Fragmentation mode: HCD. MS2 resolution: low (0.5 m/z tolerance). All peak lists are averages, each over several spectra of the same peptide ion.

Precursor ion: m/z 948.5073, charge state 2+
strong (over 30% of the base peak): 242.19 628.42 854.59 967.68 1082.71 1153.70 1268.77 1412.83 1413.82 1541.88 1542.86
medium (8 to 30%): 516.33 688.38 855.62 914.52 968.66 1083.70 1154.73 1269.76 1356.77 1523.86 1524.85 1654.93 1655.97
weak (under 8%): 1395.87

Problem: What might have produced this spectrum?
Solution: GAILEGSDADIIILNPER (prob. 99%)

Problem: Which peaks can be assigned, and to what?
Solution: y7 = 854.59, y8 = 967.68, y9 = 1082.71, y10 = 1153.70, y11 = 1268.77, y13 = 1412.83, y14 = 1541.88, y15 = 1654.93, b3 = 242.19, y13-NH3 = 1395.87, y14-H2O = 1523.86, y5 or b7 = 628.42, y7 M+1 = 855.62, y8 M+1 = 968.66, y9 M+1 = 1083.70, y10 M+1 = 1154.73, y11 M+1 = 1269.76, y13 M+1 = 1413.82, y14 M+1 = 1542.86, y15 M+1 = 1655.97